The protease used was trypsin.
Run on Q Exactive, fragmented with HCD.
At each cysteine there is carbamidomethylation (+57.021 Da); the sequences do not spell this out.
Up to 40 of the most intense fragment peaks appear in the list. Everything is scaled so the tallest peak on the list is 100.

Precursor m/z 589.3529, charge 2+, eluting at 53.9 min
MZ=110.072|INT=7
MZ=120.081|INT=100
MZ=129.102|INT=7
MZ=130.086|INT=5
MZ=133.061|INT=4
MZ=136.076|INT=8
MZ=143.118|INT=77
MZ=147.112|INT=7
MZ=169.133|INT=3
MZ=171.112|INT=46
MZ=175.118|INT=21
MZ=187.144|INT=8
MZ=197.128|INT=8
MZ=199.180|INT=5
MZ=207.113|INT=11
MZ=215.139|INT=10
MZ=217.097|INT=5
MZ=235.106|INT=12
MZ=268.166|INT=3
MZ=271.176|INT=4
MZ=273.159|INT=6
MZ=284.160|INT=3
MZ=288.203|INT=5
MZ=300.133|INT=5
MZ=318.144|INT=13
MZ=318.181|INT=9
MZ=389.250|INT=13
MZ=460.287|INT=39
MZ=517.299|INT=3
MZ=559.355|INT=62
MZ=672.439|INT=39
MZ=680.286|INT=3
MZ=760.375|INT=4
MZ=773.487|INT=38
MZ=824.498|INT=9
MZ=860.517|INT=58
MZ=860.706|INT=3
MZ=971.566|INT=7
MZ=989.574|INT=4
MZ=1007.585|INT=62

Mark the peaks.
175.118	y1 +R
288.203	y2 +L
389.250	y3 +T
460.287	y4 +A
559.355	y5 +V
672.439	y6 +L
773.487	y7 +T
860.517	y8 +S
1007.585	y9 +F
171.112	b2 +AV
318.181	b3 +F
271.176	y2-NH3
989.574	y9-H2O
143.118	a2
187.144	internal TL-CO
197.128	internal TL-H2O
207.113	internal FS-CO
215.139	internal TL
217.097	internal FS-H2O
235.106	internal FS
120.081	imm. F

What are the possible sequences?
AVFSTLVATLR
Match confidence: 99%

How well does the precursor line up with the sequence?
That is an error of +3.9 ppm, since the calculated m/z is 589.3506.

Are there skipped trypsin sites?
The peptide contains none.

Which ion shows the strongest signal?
m/z 120.081 is assigned as imm. F, that is, the immonium ion of phenylalanine.